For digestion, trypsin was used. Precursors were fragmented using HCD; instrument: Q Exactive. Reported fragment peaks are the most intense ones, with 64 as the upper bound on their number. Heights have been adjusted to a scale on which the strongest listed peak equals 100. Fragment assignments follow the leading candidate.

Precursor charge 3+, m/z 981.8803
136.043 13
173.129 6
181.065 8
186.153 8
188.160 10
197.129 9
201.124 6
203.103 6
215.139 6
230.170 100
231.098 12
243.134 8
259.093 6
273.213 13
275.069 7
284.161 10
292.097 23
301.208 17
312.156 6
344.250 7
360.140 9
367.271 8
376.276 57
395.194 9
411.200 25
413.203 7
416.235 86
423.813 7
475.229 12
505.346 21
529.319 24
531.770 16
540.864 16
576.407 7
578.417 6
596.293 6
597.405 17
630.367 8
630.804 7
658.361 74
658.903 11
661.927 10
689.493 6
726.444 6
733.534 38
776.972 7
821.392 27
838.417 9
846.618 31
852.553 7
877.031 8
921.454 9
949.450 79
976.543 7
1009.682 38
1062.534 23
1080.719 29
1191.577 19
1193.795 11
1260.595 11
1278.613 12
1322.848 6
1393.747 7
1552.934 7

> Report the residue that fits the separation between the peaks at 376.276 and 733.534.
Spacing 357.258 -> lysine (K) with a TMT 6/10/11-plex tag, residue mass 357.258.

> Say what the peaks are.
173.129 [internal SL-CO], 197.129 [internal LT-H2O], 201.124 [internal SL], 203.103 [internal TE-CO], 215.139 [internal LT], 230.170 [intact tag], 231.098 [internal TE], 243.134 [internal LE], 259.093 [internal EE], 273.213 [a1], 292.097 [internal M(+31.99)Q], 301.208 [b1], 360.140 [internal TEE], 367.271 [y2 2+], 376.276 [y1], 416.235 [b2], 423.813 [y3 2+], 505.346 [y4 2+], 529.319 [b3], 540.864 [y5 2+], 597.405 [y6 2+], 630.367 [a4], 658.361 [b4], 661.927 [y7 2+], 726.444 [y8 2+], 733.534 [y2], 776.972 [y9 2+], 821.392 [b5], 846.618 [y3], 877.031 [y11 2+], 921.454 [a6], 949.450 [b6], 1009.682 [y4], 1062.534 [b7], 1080.719 [y5], 1191.577 [b8], 1193.795 [y6], 1260.595 [b9-H2O], 1278.613 [b9], 1322.848 [y7], 1552.934 [y9]

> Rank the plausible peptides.
1. (+229.16)-ADLEM(+31.99)QIESLTEELAYLK(+229.16)K(+229.16) [0.90]

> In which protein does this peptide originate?
Keratin, type I cytoskeletal 10 (KRT10, P13645, Homo sapiens), residues 267 to 285.